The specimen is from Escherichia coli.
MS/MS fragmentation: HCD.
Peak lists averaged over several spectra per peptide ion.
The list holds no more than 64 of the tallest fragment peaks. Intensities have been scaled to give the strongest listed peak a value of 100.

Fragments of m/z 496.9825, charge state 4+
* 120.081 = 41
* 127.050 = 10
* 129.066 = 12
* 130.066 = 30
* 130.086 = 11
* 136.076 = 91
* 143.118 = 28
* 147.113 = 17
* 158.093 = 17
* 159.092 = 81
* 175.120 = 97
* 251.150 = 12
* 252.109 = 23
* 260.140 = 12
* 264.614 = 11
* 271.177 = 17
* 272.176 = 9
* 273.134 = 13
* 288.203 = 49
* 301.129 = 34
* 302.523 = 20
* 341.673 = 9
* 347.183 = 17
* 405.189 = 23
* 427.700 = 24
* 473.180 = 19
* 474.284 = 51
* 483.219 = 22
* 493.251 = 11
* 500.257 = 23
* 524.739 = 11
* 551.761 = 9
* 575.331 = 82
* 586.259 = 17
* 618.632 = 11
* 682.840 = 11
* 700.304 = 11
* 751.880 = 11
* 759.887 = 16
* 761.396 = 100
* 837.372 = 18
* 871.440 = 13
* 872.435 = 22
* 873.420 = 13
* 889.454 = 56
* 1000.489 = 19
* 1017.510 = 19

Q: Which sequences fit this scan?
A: MGDYHLNHQQGETWLR (99%)

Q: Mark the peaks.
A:
175.12: y1
288.20: y2
474.28: y3
575.33: y4
761.40: y6
889.45: y7
1017.51: y8
759.89: y12++
618.63: y15+++
158.09: y1-NH3
271.18: y2-NH3
871.44: y7-H2O
872.44: y7-NH3
1000.49: y8-NH3
500.26: y8-H2O++
682.84: y11-NH3++
251.15: internal HL
252.11: internal NH
273.13: internal YH-CO
301.13: internal YH
473.18: internal GDYH
493.25: internal LNHQ
136.08: immonium Y
159.09: immonium W

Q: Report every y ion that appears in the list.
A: y1, y2, y3, y4, y6, y7, y8, y12 and y15.

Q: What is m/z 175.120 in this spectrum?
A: Identity of m/z 175.120: y1 - the last residue (R), charge 1+.

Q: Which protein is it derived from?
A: UDP-N-acetylmuramoylalanine--D-glutamate ligase (murD, P14900), residues 235 to 250.

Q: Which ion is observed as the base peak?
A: The peak at m/z 761.396 belongs to y6, i.e. the last 6 residues (GETWLR), charge 1+.